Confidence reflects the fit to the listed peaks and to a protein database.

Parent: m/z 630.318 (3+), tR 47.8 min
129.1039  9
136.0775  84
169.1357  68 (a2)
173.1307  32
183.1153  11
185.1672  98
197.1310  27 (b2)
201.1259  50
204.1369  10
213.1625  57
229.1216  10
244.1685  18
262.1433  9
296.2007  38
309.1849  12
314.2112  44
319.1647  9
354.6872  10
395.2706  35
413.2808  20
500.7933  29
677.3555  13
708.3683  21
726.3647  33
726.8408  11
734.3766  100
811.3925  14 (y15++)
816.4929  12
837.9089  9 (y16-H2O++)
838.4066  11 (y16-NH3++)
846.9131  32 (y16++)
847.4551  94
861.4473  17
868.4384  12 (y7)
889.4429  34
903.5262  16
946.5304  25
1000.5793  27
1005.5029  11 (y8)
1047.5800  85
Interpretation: PVAGINGSGMHTNMSLFR (60%); or none of these (40%)
Precursor neutral mass: 1887.932 Da

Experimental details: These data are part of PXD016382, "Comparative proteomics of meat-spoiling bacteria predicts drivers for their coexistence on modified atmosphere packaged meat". Conditions of this sample: material: bacterial cells; medium: meat simulation medium; time: exponential growth phase. Enzymatic digestion was performed using trypsin. Mass spectrometer: Q Exactive HF-X. Fragmentation method: HCD.